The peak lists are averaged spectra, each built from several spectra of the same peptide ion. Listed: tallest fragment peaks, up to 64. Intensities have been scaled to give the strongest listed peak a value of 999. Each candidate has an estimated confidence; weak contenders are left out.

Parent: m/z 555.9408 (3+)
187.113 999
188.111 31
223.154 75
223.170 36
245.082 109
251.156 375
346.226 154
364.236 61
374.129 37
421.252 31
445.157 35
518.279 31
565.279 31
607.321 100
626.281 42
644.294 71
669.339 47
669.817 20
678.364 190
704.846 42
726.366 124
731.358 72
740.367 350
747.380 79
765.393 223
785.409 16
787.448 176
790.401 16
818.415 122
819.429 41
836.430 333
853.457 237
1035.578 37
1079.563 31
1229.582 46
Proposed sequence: HLLGGEASAKDEEAAPA
Confidence: near certain
Could also be: nothing close
PTMs: none | Chemical formula: C70H112N20O27 | Monoisotopic mass: 1664.8006 Da | Matched intensity: 79% | Cleavages seen: 11 of 16
What each peak is: 187.113 y2, 251.156 b2, 364.236 b3, 421.252 b4, 607.321 b6, 678.364 b7, 765.393 b8, 836.430 b9, 1079.563 b11, 669.339 b13++, 704.846 b14++, 740.367 b15++, 346.226 b3-H2O, 747.380 b8-H2O, 818.415 b9-H2O, 731.358 b15-H2O++, 223.154 a2, 245.082 internal DE, 374.129 internal DEE, 445.157 internal DEEA, 819.429 b9-H2O 13C

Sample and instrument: The sample material stems from Zea mays. The spectra were recorded with CID fragmentation.